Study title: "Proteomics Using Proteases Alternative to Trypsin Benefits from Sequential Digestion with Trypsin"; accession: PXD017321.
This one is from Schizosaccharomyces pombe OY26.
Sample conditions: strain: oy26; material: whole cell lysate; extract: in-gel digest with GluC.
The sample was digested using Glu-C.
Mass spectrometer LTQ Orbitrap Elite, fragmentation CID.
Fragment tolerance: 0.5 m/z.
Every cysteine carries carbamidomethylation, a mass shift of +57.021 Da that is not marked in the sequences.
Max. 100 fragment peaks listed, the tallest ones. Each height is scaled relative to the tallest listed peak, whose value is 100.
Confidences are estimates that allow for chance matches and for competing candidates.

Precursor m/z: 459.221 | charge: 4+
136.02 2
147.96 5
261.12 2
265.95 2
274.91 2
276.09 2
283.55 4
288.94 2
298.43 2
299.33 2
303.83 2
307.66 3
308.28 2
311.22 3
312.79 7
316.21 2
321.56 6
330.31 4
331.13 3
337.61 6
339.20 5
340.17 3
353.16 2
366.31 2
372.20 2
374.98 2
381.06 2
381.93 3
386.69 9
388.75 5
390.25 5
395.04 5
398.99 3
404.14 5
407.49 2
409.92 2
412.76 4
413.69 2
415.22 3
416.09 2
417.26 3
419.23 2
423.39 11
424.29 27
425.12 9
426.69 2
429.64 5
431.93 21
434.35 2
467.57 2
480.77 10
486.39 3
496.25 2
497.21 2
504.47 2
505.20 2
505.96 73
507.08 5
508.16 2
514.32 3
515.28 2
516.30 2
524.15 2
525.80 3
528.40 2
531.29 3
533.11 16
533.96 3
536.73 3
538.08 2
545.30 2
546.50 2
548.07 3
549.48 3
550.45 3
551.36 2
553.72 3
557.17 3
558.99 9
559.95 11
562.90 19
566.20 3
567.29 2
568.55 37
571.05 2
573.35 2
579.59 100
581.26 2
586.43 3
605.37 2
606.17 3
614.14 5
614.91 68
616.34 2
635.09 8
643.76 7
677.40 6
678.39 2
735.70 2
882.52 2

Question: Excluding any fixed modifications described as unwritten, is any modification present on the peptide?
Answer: No, none to report.

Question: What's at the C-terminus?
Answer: E, that is, glutamate.

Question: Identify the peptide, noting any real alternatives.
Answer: MKDSSQFYANRVMKE
Certainty: confident
Could also be: none in contention

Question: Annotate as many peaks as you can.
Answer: y1 (147.96), y7^2 (424.29), y9^2 (579.59), y9^3 (386.69), y14^3 (568.55), b3 (374.98), y8^2 or y4 (505.96), b14^3 or y14-NH3^3 (562.90), imm(Y) (136.02)

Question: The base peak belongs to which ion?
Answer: m/z 579.59 is y9^2: the last 9 residues (FYANRVMKE), charge 2+.

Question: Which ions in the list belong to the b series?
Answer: b3.

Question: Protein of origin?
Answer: Adenylyl cyclase-associated protein (cap1, P36621), residues 221 to 235.